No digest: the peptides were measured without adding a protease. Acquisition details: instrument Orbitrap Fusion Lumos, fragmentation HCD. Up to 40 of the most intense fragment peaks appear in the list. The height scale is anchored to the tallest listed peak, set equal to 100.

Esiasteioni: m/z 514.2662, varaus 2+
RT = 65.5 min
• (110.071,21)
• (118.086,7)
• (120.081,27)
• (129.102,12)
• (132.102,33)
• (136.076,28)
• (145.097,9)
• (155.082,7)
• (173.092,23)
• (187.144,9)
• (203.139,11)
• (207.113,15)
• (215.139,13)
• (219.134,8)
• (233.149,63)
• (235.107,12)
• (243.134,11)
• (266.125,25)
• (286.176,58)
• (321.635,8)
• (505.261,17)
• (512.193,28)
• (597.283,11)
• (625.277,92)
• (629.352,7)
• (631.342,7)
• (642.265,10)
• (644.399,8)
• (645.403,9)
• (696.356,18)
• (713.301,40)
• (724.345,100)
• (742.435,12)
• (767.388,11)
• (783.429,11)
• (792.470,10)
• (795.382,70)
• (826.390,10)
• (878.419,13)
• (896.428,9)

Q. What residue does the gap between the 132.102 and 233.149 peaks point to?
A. The gap equals 101.047 and corresponds to threonine (T), which has a residue mass of 101.048.

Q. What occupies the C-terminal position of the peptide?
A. Leucine or isoleucine, L/I.

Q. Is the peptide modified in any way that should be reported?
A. None.

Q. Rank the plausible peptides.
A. HQMDLVATL
Assignment confidence: 99%

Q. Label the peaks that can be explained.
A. 110.071 = imm H; 132.102 = y1; 145.097 = internal AT-CO; 155.082 = internal AT-H2O; 173.092 = internal AT; 215.139 = y2-H2O; 233.149 = y2; 266.125 = b2; 286.176 = y3-H2O; 505.261 = p-H2O^2; 512.193 = b4; 597.283 = a5; 625.277 = b5; 724.345 = b6; 767.388 = a7; 795.382 = b7; 878.419 = b8-H2O; 896.428 = b8

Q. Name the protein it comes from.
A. Alpha-2-antiplasmin (SERPINF2, P08697), residues 343 to 351.

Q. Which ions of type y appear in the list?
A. y1 and y2.

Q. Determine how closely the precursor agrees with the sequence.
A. Since the calculated m/z is 514.2657, the error works out to +1.0 ppm.